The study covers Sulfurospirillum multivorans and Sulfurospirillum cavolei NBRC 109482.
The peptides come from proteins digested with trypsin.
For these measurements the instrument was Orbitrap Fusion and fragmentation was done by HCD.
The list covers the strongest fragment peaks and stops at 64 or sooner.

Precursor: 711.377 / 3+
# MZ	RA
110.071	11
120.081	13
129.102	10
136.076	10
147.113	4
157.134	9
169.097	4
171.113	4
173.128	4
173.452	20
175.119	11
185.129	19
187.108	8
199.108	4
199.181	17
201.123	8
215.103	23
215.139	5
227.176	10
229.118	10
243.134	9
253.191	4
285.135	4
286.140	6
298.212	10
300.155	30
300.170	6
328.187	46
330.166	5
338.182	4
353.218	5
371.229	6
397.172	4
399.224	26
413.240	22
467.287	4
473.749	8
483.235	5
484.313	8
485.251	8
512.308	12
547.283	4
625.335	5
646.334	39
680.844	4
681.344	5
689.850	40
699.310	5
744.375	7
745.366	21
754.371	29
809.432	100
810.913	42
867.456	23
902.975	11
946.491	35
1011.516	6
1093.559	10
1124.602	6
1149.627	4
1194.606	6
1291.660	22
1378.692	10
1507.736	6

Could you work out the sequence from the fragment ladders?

Neutral mass 2131.109 Da (precursor m/z 711.377, 3+).

y ladder, read from the C-terminal end, beginning with water plus a proton (19.018):
y1 175.119: +156.101 = R
y2 338.182: +163.063 = Y
y3 485.251: +147.069 = F
y 809.432: +324.181 = residues left unassigned
y 946.491: +137.059 = H
y 1093.559: +147.068 = F
y 1194.606: +101.047 = T
y 1291.660: +97.054 = P
y 1378.692: +87.032 = S
y 1507.736: +129.044 = E
How far from the last y ion to MH+? 624.38 = residues left unassigned

The b series is read from the N-terminus and starts from a proton (1.007):
b2 215.103: +214.096 = a gap that could be D + V
b3 328.187: +113.084 = L/I
b4 399.224: +71.037 = A
b5 512.308: +113.084 = L/I

Given the precursor mass, the b ion at 512.308 and the y ion at 1507.736 break bonds that are 113.08 apart: L/I

From these steps alone: (214.096 Da)LALLESPTFH(324.181 Da)FYR. L = Leu or Ile.

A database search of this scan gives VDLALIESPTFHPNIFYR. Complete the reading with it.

214.096 = VD (calculated 214.095)
324.181 = PNI (calculated 324.180)
Peptide mass: 2131.110 Da (calculated).

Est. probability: 0.99
Labelled peaks: [(175.119, "y1"), (338.182, "y2"), (485.251, "y3"), (809.432, "y6"), (946.491, "y7"), (473.749, "y7 2+"), (1093.559, "y8"), (547.283, "y8 2+"), (1194.606, "y9"), (1291.660, "y10"), (646.334, "y10 2+"), (1378.692, "y11"), (689.850, "y11 2+"), (1507.736, "y12"), (754.371, "y12 2+"), (810.913, "y13 2+"), (867.456, "y14 2+"), (902.975, "y15 2+"), (215.103, "b2"), (328.187, "b3"), (399.224, "b4"), (512.308, "b5"), (680.844, "y11-H2O 2+"), (745.366, "y12-H2O 2+"), (187.108, "a2"), (371.229, "a4"), (484.313, "a5"), (157.134, "internal LA-CO"), (171.113, "internal PT-CO"), (185.129, "internal LA"), (199.108, "internal PT"), (199.181, "internal LI-CO"), (201.123, "internal DL-CO"), (215.139, "internal IE-CO"), (227.176, "internal LI"), (229.118, "internal DL"), (243.134, "internal IE"), (285.135, "internal FH"), (286.140, "internal SPT"), (298.212, "internal LAL"), (300.155, "internal DLA"), (330.166, "internal IES"), (413.240, "internal DLAL"), (483.235, "internal PTFH"), (110.071, "imm(H)"), (120.081, "imm(F)"), (136.076, "imm(Y)"), (681.344, "y11-H2O 2+ 13C")]